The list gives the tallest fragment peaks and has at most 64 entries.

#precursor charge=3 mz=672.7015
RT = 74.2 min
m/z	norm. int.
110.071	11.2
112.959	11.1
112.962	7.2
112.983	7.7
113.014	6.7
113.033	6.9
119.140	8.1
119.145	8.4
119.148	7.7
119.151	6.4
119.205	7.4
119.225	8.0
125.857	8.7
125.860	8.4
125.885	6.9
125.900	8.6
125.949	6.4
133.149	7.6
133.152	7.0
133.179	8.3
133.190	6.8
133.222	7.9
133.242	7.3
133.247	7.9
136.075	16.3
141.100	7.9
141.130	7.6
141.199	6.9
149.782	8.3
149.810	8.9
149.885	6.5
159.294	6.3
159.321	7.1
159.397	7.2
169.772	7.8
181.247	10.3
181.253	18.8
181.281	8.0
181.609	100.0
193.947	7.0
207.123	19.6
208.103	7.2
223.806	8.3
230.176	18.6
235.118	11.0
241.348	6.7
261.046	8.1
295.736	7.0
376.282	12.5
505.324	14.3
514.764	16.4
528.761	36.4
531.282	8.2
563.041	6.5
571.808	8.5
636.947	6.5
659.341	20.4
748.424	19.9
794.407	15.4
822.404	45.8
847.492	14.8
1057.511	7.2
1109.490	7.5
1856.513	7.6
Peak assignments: y1 +K[TMT6plex] 376.282, y2 +E 505.324, y4 +GW 748.424, y5 +V 847.492, b2 +[TMT6plex]-WD 531.282, b3 +Q 659.341, b4 +Y 822.404, b6²⁺ +PH 528.761, a4 794.407, immonium H 110.071, immonium Y 136.075
ID: [TMT6plex]-WDQYPHIVGWEK[TMT6plex] [confident]
Modifications: a TMT 6/10/11-plex tag on the N-terminus and a TMT 6/10/11-plex tag on K12 | Intensity explained: 28% | Bonds covered: 8 of 11 | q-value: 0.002 | Protein: Esterase YbfF (ybfF, P75736) | Position in protein: 179-190 | Organism: Escherichia coli | Observed mass: 2015.083 Da | Peptide ends: one end was not made by the enzyme | Stretches of unproven order: W1-D2, P5-H6, G9-W10

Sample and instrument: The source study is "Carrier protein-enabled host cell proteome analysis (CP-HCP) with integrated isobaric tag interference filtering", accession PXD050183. The biological material was derived from Escherichia coli. Recorded for this sample: strain: DH5-alpha; material: cell lysate digest; medium: LB broth. The enzyme used for digestion was trypsin. Run on Orbitrap Fusion, fragmented with HCD.